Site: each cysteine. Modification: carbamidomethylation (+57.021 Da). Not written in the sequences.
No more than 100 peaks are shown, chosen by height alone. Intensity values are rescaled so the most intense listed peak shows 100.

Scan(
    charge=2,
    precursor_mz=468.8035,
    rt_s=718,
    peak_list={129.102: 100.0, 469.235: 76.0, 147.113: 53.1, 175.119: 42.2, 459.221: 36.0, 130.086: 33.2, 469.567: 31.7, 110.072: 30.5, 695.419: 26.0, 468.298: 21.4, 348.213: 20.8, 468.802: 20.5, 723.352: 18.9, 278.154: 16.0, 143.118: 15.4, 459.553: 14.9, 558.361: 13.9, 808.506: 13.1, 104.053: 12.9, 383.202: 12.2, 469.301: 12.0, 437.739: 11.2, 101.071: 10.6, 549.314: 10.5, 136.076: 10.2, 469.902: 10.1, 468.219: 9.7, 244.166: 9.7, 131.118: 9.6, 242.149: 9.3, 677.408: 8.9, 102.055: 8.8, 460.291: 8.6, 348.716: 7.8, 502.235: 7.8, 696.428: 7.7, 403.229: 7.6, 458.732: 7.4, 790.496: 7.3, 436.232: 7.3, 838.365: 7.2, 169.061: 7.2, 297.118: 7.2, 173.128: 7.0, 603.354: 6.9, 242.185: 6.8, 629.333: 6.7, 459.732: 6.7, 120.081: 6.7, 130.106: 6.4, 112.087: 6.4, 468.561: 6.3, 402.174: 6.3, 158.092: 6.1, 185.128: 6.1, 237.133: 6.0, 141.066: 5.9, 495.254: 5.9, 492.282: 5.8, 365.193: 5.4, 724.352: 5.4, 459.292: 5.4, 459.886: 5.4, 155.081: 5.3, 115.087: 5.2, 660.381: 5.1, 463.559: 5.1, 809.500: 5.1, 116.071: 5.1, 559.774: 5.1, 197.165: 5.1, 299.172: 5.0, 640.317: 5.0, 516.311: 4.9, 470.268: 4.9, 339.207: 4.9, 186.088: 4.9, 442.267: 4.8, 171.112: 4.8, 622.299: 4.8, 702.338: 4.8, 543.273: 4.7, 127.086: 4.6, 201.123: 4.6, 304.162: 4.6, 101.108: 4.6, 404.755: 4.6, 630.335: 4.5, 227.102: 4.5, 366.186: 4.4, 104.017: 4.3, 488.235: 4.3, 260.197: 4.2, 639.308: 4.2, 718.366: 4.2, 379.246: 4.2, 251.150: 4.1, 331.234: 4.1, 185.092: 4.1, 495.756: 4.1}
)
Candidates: {"KLHVQALK": "secure, 99%"}
Elemental formula: C43H77N13O10 | Bonds covered: 7 of 7 | Species: Homo sapiens
Matched peaks:
m/z 147.113: y1
m/z 260.197: y2
m/z 331.234: y3
m/z 459.292: y4
m/z 558.361: y5
m/z 695.419: y6
m/z 348.213: y6^2+
m/z 808.506: y7
m/z 404.755: y7^2+
m/z 242.185: b2
m/z 379.246: b3
m/z 677.408: b6
m/z 339.207: b6^2+
m/z 790.496: b7
m/z 129.102: y1-H2O
m/z 130.086: y1-NH3
m/z 442.267: y4-NH3
m/z 660.381: b6-NH3
m/z 101.108: a1
m/z 460.291: precursor-NH3^2+
m/z 468.802: precursor^2+
m/z 299.172: internal-VQA
m/z 365.193: internal-HVQ
m/z 436.232: internal-HVQA
m/z 101.071: Q immonium
m/z 110.072: H immonium
m/z 130.106: y1-H2O isotope
m/z 348.716: y6^2+ isotope
m/z 469.301: precursor^2+ isotope
m/z 696.428: y6 isotope

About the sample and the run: Sample from Homo sapiens. Peptides were produced with trypsin as the protease. The method of fragmentation was HCD.